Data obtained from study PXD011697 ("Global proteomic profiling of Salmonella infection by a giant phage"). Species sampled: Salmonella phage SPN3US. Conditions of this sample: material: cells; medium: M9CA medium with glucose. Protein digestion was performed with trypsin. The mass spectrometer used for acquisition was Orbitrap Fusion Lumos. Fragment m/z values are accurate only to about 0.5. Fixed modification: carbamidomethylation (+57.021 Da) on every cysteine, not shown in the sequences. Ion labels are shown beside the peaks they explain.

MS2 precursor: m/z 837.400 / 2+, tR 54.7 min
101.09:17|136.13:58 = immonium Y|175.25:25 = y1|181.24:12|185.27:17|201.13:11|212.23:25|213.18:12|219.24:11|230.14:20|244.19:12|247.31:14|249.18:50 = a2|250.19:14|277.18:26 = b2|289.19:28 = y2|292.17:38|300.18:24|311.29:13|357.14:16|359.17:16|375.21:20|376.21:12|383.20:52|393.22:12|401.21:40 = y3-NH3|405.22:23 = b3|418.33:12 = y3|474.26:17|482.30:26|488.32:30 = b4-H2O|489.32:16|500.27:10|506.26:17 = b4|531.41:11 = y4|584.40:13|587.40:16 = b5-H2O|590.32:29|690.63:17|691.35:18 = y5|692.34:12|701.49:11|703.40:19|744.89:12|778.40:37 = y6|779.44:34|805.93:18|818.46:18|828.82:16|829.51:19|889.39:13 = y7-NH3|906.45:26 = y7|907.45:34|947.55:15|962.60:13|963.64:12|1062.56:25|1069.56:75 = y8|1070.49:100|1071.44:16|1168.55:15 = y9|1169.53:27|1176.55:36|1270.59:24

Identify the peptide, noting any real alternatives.
IYQTVYQSCLENR
Confidence: firm

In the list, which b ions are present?
b2, b3 and b4.

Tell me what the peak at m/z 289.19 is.
The ion observed at m/z 289.19 is y2. It represents the last 2 residues (NR), charge 1+.